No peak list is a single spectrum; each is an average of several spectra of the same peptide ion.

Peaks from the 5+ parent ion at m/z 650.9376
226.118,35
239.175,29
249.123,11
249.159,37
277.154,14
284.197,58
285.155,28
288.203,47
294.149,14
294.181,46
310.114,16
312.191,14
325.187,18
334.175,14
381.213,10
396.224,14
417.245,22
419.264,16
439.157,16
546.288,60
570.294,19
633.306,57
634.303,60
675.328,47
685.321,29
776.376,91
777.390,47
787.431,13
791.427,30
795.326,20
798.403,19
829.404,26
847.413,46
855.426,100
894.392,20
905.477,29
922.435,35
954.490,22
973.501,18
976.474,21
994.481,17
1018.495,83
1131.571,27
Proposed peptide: GDHELNEVKAEKLPQVASPLTFATEEEIR [90%]
Modifications: none; Formula: C142H228N38O49; Explained intensity: 44%; Taxon: Escherichia coli
Assignments: y2 288.203, internal PLT-H2O 294.181, b3 310.114, internal PLT 312.191, internal PQV 325.187, internal PQVA 396.224, y3 417.245, b4 439.157, y4 546.288, y5 675.328, y6 776.376, y6 iso1 777.390, b7 795.326, y7-H2O 829.404, y7 847.413, b8 894.392, b18 2+ 973.501, y8-H2O 976.474, y8 994.481

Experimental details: The biological source of the sample is Escherichia coli. Fragmentation method: HCD.